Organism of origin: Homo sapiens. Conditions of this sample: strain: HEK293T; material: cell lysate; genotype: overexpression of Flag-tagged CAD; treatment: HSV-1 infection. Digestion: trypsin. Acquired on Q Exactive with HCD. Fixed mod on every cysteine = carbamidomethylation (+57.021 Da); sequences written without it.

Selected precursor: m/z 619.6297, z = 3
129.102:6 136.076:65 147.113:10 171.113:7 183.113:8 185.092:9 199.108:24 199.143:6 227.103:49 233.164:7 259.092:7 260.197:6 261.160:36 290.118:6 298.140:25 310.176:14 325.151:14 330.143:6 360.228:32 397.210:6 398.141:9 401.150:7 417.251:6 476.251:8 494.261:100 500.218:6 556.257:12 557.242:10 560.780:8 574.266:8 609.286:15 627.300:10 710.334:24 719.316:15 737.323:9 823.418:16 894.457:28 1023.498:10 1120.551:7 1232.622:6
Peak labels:
147.113 y1 +K
310.176 y2 +Y
397.210 y3 +S
199.108 y3 2+
494.261 y4 +P
609.286 y5 +D
710.334 y6 +T
823.418 y7 +L
894.457 y8 +A
1023.498 y9 +E
1120.551 y10 +P
560.780 y10 2+
574.266 b6
737.323 b7 +Y
129.102 y1-H2O
476.251 y4-H2O
401.150 b4-NH3
500.218 b5-NH3
556.257 b6-H2O
557.242 b6-NH3
719.316 b7-H2O
185.092 int. PS
227.103 int. PE
290.118 int. TGM
298.140 int. PEA
627.300 int. PEALTD
136.076 immonium Y
Peptide call: QTGMVGYPEALTDPSYK
Confidence: 99%
Calculated mass: 1855.8662 Da
Explained intensity: 77%
Bond coverage: 11 of 16
Cleavage: one end was not made by the enzyme